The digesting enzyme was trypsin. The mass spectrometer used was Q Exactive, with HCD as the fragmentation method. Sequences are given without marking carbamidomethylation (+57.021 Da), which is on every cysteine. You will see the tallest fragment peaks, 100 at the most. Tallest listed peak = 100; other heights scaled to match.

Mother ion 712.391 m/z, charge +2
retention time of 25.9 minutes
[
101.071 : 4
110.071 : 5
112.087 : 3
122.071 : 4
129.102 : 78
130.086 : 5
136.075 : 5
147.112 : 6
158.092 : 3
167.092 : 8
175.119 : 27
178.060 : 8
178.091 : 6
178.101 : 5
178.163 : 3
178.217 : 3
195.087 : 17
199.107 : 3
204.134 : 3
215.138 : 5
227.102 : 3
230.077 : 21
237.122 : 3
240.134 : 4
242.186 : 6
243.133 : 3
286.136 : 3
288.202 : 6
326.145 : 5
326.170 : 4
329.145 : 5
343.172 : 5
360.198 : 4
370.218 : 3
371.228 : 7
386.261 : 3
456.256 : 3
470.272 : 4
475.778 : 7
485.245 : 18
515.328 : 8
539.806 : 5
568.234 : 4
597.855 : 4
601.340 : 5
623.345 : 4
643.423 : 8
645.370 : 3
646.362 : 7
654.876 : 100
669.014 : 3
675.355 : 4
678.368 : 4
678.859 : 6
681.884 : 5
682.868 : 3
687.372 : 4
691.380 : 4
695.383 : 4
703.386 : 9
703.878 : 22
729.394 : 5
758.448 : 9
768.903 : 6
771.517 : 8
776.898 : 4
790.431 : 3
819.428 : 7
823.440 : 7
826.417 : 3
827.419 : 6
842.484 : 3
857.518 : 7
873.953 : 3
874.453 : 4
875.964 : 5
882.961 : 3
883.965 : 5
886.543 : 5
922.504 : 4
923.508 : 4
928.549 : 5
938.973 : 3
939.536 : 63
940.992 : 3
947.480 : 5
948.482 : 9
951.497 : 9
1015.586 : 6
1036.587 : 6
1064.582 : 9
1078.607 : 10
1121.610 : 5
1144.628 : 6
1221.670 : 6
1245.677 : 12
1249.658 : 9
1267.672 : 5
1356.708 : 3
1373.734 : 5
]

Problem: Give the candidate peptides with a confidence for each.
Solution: DNVRPLQQLGQR - secure, 99%

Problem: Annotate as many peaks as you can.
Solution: 654.876 [y11++] | 939.536 [y8] | 175.119 [y1] | 703.878 [p-NH3++] | 230.077 [b2] | 485.245 [b4] | 1078.607 [y9-NH3] | 1249.658 [b11] | 703.386 [p-H2O++] | 951.497 [b8] | 1064.582 [b9] | 823.440 [b7] | 646.362 [y11-NH3++] | 1036.587 [a9] | 1221.670 [a11] | 343.172 [y3-NH3] | 1121.610 [b10] | 601.340 [y5] | 729.394 [y6] | 329.145 [b3] | 539.806 [y9-NH3++] | 470.272 [y8++] | 360.198 [y3] | 597.855 [y10++] | 101.071 [immonium Q] | 695.383 [b6] | 923.508 [a8] | 922.504 [y8-NH3] | 158.092 [y1-NH3] | 456.256 [y4-NH3] | 112.087 [immonium R-NH3] | 842.484 [y7] | 370.218 [internal NVR]

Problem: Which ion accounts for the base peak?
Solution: The peak at m/z 654.876 is y11++: the last 11 residues (NVRPLQQLGQR), charge 2+.

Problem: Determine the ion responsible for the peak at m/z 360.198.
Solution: m/z 360.198 is assigned as y3, that is, the last 3 residues (GQR), charge 1+.